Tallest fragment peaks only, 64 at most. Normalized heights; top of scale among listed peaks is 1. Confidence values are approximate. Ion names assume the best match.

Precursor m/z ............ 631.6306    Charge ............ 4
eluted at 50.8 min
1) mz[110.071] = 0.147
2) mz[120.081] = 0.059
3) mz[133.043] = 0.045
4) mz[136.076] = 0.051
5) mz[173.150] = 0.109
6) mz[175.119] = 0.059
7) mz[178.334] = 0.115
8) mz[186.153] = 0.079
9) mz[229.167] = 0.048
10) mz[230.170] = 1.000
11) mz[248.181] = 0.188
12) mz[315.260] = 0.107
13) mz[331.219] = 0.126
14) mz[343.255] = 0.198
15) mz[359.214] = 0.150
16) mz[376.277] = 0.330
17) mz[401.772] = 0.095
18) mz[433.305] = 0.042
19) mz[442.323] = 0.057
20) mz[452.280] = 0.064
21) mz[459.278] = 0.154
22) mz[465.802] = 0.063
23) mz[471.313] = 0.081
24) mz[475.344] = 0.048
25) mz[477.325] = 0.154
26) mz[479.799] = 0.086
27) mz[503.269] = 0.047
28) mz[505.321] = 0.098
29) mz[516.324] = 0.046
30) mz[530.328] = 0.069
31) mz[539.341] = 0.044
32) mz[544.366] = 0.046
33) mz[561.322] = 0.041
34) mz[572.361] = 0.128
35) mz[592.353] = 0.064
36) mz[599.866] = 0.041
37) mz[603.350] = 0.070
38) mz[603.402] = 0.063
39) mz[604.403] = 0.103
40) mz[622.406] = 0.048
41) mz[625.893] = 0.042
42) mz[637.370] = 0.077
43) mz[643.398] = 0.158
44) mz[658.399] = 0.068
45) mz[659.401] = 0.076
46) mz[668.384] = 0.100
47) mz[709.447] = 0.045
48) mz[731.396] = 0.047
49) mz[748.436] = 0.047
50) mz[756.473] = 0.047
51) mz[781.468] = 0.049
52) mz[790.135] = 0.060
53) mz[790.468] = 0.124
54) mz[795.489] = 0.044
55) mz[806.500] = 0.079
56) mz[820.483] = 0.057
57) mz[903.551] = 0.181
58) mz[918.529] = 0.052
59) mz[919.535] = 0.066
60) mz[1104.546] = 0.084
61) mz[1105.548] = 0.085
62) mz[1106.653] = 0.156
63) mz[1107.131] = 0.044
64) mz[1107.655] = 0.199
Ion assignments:
376.277 → y1
477.325 → y2
592.353 → y3
625.893 → y7++
479.799 → b4++
530.328 → b5++
637.370 → b7++
230.170 → tag ion
Rank 1: (tmt)-K(tmt)GWQTVDTTVK(tmt)DTK(tmt)
P(correct): 90%
Mods: a TMT 6/10/11-plex tag on the N-terminus, a TMT 6/10/11-plex tag on K1, a TMT 6/10/11-plex tag on K11 and a TMT 6/10/11-plex tag on K14; Mass error: +2.1 ppm; Bond coverage: 6 of 13; Source protein: Titin (TTN, Q8WZ42); Precursor neutral mass: 2522.493 Da; Stretches of unproven order: K1-Q4, V6-D7, T8-K11
Likely also present: (tmt)-TQIAIC(cam)PNNHEVHIYEK(tmt)/4 at m/z 631.84, with b2 459.278, y2 505.321, b3 572.361, b4 643.398, y3 668.384, y4 781.468, y5 918.529

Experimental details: The specimen is from Homo sapiens. The digestion used trypsin. The fragmentation method was HCD, and the measurements were made on TripleTOF 5600.